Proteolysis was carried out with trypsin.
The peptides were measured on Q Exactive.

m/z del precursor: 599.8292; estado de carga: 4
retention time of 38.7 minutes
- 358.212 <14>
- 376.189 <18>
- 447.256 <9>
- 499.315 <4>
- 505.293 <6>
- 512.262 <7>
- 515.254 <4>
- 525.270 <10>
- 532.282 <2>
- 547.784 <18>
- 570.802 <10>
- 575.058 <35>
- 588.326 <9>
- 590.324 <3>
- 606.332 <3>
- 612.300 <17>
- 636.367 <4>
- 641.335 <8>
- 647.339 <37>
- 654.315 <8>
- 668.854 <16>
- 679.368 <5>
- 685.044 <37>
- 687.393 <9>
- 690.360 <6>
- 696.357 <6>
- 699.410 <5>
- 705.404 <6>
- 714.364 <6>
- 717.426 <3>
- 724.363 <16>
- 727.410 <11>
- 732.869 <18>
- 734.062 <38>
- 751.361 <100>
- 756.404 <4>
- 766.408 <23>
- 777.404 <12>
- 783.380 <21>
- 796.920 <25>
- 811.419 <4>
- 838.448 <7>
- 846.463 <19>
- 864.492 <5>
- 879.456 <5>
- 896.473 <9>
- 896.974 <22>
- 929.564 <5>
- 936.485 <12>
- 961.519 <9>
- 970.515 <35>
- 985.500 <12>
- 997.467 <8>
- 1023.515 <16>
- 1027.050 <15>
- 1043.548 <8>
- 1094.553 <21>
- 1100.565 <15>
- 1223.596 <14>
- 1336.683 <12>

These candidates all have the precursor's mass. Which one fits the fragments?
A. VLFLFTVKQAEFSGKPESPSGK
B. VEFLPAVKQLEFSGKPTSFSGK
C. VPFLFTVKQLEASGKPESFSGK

C
b and y ions matched to peaks: 3 for A, 3 for B and 27 for C.

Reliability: 0.99
Peak annotations:
  358.212 internal PFL
  376.189 y7 2+
  512.262 y10 2+
  525.270 y5
  547.784 y11 2+
  606.332 internal PFLFT
  612.300 y12 2+
  647.339 y18 3+
  654.315 y6
  668.854 y13 2+
  685.044 y19 3+
  687.393 b12 2+
  705.404 b6
  724.363 y14-NH3 2+
  732.869 y14 2+
  734.062 y20 3+
  751.361 y7
  766.408 y21 3+
  796.920 y15 2+
  846.463 y16 2+
  879.456 y8
  896.974 y17 2+
  936.485 y9
  961.519 y18-H2O 2+
  970.515 y18 2+
  1023.515 y10
  1027.050 y19 2+
  1094.553 y11
  1100.565 y20 2+
  1223.596 y12
  1336.683 y13